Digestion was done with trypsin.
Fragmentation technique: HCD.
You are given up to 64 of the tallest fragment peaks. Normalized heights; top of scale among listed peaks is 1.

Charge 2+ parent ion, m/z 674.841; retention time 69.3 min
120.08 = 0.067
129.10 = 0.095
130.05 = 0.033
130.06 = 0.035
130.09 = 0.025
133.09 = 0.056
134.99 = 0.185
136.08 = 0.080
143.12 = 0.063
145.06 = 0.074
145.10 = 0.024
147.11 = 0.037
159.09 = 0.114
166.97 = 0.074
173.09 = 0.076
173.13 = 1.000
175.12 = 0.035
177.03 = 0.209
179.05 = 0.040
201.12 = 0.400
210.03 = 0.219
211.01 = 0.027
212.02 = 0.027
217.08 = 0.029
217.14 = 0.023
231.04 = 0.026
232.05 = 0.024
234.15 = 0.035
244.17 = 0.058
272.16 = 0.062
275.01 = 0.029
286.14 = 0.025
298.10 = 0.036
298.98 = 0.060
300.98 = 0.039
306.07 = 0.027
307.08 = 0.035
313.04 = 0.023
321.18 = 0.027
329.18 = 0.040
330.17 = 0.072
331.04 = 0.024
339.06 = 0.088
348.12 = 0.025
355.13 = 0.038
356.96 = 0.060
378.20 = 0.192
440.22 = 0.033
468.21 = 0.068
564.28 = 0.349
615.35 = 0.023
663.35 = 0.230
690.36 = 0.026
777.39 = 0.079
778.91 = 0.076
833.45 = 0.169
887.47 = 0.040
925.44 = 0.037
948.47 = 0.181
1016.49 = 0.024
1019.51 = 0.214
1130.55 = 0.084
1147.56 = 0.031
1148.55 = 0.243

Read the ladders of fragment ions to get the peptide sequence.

At charge 2+, a precursor m/z of 674.841 gives a neutral mass of 1347.667 Da.

y series (read from the C-terminus; start 19.018, water plus a proton):
y1 147.11: +128.09 = K
y2 234.15: +87.04 = S
y3 321.18: +87.03 = S
y4 378.20: +57.02 = G
y5 564.28: +186.08 = W
y6 663.35: +99.07 = V
y8 833.45: +170.10 = tentatively A + V, or G + L/I, order unknown
y9 948.47: +115.02 = D
y10 1019.51: +71.04 = A
y11 1148.55: +129.04 = a gap consistent with E
Going from the last y ion to the whole peptide (MH+): 200.12 = tentatively L/I + S, or T + V, order unknown

Reading from the N-terminal end, the b series starts at a proton (1.007):
b2 201.12: +200.11 = tentatively L/I + S, or T + V, order unknown
b3 330.17: +129.05 = a gap consistent with E

These steps get as far as <gap 200.11><gap 129.05>AD<gap 170.10>VWGSSK, leaving the gaps open.

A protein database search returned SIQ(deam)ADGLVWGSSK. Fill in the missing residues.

The gap of 200.11 is SI, calculated 200.116.
The gap of 129.05 is Q(deam), calculated 129.043.
The gap of 170.10 is GL, calculated 170.106.
Peptide mass: 1347.667 Da (calculated).

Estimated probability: 0.99
Explained peaks:
129.10 y1-H2O
130.09 y1-NH3
145.06 int. GS
147.11 y1
159.09 imm W
173.13 a2
201.12 b2
234.15 y2
286.14 int. DGL
321.18 y3
330.17 b3
378.20 y4
564.28 y5
663.35 y6
833.45 y8
948.47 y9
1019.51 y10
1130.55 y11-H2O
1148.55 y11